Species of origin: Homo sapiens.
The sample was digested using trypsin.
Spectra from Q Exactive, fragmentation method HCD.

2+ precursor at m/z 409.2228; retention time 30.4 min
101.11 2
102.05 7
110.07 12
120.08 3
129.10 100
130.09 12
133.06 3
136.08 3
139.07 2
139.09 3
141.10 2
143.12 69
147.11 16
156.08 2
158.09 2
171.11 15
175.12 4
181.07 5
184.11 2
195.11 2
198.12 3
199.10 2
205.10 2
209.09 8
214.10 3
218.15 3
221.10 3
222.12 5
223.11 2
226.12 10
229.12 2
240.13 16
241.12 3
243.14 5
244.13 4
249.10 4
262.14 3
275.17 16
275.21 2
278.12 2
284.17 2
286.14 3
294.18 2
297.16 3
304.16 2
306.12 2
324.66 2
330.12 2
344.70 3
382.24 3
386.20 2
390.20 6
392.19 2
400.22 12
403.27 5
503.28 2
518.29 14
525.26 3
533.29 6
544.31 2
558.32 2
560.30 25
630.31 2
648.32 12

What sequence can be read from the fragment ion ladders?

Precursor (2+) at m/z 409.2228: neutral mass 816.431 Da.

The y series goes from the C-terminus, and its starting value is water plus a proton (19.018):
y1 147.11: +128.09 = K
y2 218.15: +71.04 = A
y3 275.17: +57.02 = G
y4 390.20: +115.03 = D
y5 503.28: +113.08 = L/I
y6 560.30: +57.02 = G
From the last y ion to the intact peptide (MH+): 257.14 = a gap that may be E + K, or R + T (this step gives no order)

Together the steps give [gap 257.14]GLDGAK, with each open stretch written as its mass. L stands for leucine or isoleucine, which have the same mass.

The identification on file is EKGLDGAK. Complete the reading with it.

257.14 = EK (calculated 257.138)
Calculated mass 816.434 Da; observed 816.431 Da.

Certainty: very high, 99%
Peak labels: 147.11 -> y1 | 218.15 -> y2 | 275.17 -> y3 | 390.20 -> y4 | 503.28 -> y5 | 560.30 -> y6 | 344.70 -> y7^2 | 129.10 -> y1-H2O | 130.09 -> y1-NH3 | 240.13 -> b2-H2O | 241.12 -> b2-NH3 | 297.16 -> b3-H2O | 525.26 -> b5-H2O | 102.05 -> a1 | 400.22 -> prec-H2O^2 | 286.14 -> internal GLD | 101.11 -> imm K